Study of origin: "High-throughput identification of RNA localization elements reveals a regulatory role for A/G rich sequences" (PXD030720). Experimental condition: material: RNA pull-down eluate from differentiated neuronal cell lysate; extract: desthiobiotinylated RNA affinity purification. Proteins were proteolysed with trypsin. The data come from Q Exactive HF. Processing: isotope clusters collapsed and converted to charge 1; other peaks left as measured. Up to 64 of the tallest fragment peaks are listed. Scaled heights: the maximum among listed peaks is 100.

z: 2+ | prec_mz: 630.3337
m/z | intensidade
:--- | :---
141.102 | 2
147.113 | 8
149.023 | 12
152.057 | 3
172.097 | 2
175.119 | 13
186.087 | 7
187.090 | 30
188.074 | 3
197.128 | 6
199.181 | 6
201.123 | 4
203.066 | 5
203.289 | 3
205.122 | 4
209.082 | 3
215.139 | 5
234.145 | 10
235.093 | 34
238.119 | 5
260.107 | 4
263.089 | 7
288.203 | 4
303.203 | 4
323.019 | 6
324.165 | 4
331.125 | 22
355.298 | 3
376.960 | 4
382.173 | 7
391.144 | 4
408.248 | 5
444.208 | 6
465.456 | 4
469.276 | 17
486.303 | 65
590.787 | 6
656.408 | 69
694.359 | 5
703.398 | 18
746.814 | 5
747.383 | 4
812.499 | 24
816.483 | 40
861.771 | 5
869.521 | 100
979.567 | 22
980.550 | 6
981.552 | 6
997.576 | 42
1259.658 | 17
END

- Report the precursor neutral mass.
  With 1.00728 as the proton mass, (m/z − 1.00728) × 2 = 1258.653 Da.

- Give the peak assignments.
  y(1) 175.12, QG internal 186.09, TI-H2O internal 197.13, TI internal 215.14, a(2) 235.09, MQ internal 260.11, b(2) 263.09, y(2) 288.20, b(3) 391.14, y(4)-NH3 469.28, y(4) 486.30, y(6) 656.41, y(8) 812.50, y(9) 869.52, y(10)-H2O 979.57, y(10)-NH3 980.55, y(10)-NH3 13C 981.55, y(10) 997.58, precursor 1259.66

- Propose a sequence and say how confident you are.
  MMQGGVGIPTIR, probability 99%

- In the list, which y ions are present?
  y1, y2, y4, y6, y8, y9 and y10.

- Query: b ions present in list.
  b2 and b3.

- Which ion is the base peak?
  What appears at m/z 869.521 is y(9), namely the last 9 residues (GGVGIPTIR), charge 1+.